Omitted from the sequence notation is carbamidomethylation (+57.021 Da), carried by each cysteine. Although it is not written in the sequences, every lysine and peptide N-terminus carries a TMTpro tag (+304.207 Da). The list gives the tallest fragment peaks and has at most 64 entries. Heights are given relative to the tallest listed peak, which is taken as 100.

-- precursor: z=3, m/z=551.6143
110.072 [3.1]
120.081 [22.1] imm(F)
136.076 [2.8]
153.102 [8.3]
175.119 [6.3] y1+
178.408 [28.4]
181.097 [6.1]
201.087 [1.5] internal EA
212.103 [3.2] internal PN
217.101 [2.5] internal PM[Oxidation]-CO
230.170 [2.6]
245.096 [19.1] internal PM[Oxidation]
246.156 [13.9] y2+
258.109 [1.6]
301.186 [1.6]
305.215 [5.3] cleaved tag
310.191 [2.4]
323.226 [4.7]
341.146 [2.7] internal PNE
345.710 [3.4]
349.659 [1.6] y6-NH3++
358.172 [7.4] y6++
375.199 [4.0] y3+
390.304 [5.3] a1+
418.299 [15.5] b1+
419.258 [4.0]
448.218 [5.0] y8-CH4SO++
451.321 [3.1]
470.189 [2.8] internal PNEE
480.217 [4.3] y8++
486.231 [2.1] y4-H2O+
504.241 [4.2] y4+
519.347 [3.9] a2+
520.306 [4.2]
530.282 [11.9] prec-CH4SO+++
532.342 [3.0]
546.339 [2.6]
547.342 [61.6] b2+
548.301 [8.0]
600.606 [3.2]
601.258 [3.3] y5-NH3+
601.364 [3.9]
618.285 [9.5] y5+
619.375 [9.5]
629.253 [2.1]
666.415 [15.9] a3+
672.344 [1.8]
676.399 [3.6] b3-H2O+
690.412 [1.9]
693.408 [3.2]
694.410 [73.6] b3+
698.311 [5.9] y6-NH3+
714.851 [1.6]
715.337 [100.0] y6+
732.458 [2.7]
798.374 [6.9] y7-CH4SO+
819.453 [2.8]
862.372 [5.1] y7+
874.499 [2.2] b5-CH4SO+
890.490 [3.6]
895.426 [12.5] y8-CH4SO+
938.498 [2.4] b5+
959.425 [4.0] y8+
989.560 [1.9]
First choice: IEFPM[Oxidation]PNEEAR (prob. 99%)
PTMs: oxidation on M5
Formula: C66[13C]7H114N16[15N]2O23S
Cleavages seen: 10 of 10
Source protein: 26S proteasome regulatory subunit 6A (PSMC3, P17980)
Location: 352-362
Organism: Homo sapiens
Order not shown by the fragments: none

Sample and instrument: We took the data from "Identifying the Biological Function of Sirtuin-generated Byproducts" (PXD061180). Organism: Homo sapiens. Conditions of this sample: strain: HCT116; material: cell lysate; extract: soluble fraction after 48-58 °C heat gradient; multiplexed treatments: water control, O-acetyl-ADP-ribose, ADP-ribose, nicotinamide, NAD, AMP (1 mM each). Digestion: trypsin. Instrument used: Orbitrap Fusion Lumos. Fragmentation used: HCD.